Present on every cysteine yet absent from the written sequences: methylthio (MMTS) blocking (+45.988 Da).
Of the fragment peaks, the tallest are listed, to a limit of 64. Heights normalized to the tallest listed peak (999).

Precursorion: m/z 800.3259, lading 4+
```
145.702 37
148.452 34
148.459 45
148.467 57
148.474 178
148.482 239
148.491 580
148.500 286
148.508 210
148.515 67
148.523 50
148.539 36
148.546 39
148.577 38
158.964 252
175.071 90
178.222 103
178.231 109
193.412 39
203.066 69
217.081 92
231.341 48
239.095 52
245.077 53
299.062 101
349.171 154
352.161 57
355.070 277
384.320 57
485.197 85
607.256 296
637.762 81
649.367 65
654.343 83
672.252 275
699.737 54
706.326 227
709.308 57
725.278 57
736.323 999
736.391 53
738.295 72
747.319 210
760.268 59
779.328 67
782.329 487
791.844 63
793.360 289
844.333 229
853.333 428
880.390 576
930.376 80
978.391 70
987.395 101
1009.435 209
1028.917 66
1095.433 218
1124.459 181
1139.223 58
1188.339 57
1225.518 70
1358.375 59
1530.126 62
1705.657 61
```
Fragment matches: 349.171 y3 +SDK | 607.256 y5 +EE | 706.326 y6 +V | 793.360 y7 +S | 880.390 y8 +S | 1009.435 y9 +E | 1124.459 y10 +D | 1225.518 y11 +T | 747.319 y14 2+ +PGN | 203.066 b2 +SD | 738.295 b13 2+ | 1705.657 b15 +TE | 853.333 b15 2+ | 930.376 b17 2+ +PG | 987.395 b18 2+ +N | 1095.433 b20 2+ +TD | 844.333 b15-H2O 2+ | 978.391 b18-H2O 2+ | 1028.917 b19-H2O 2+ | 175.071 a2 | 485.197 internal PGNTD
Rank 1: SDTEDSQHTHAEHTEPGNTDESSVEESDK (0.90)
Modified residues: none | Molecular formula: C125H188N38O61 | Calculated monoisotopic mass: 3197.2777 Da | Precursor error: -1.0 ppm | Intensity explained: 40% | Bond coverage: 12 of 28 | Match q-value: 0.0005 | Protein: ATPase family AAA domain-containing protein 2 (Atad2, Q8CDM1) | Location: 849-877 | Species: Mus musculus | Order not fixed by the main ion series: S1-D2, T3-H13, T14-E15, P16-G17, S27-K29

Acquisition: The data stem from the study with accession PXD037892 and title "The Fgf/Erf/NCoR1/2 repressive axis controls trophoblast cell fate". Species of origin: Mus musculus. The sample: strain: TSGFP trophoblast stem cell line; material: trophoblast stem cells; genotype: Tbl1x-3xFlag overexpression; treatment: PD0325901; dose: 3 µM; extract: anti-FLAG co-immunoprecipitation of nuclear extract, on-bead digest; method: Orbitrap Fusion Lumos. The protease used was trypsin. Fragmentation by HCD.